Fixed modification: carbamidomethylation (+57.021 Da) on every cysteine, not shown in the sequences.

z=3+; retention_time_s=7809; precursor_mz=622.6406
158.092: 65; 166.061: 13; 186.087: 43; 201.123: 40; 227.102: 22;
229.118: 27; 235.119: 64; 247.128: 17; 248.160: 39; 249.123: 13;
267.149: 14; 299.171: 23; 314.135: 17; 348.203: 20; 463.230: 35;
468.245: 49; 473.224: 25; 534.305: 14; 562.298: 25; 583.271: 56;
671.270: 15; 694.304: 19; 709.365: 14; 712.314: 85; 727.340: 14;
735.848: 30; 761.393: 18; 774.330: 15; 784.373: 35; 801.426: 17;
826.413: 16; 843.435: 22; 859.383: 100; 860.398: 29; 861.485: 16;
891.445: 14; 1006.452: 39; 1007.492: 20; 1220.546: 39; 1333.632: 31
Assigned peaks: 248.160 y2 +TK, 468.245 y4 +GY, 583.271 y5 +D, 712.314 y6 +E, 859.383 y7 +F, 1006.452 y8 +F, 1220.546 y10 +DV, 1333.632 y11 +I, 735.848 y12^2 +H, 784.373 y13^2 +P, 186.087 b2 +NA, 299.171 b3 +L, 761.393 b7, 860.398 b15^2, 694.304 y6-H2O, 727.340 y12-NH3^2, 843.435 b8-NH3, 158.092 a2, 201.123 int ID-CO, 229.118 int ID, 235.119 int PH, 348.203 int LPH, 463.230 int PHID, 562.298 int PHIDV, 709.365 int PHIDVF
Leading candidate: NALPHIDVFFEDGYTK
Match probability: 99%
Lower-ranked matches: n/a
PTMs: none
Calculated mass: 1864.8996 Da
Precursor error: +0.2 ppm
Bond coverage: 13 of 15
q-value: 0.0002
Observed mass: 1864.900 Da
Specificity: one end was not made by the enzyme

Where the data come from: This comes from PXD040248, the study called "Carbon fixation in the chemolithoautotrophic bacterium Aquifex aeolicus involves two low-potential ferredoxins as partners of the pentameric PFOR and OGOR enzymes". The origin of the sample is Aquifex aeolicus. Experimental condition: strain: VF5; material: cells; medium: SME mineral medium with thiosulfate under H2/CO2; time: late exponential phase; extract: total protein extract (5% SDS), S-Trap digestion. The peptides result from digestion with trypsin. Precursors were fragmented using HCD; instrument: Q Exactive.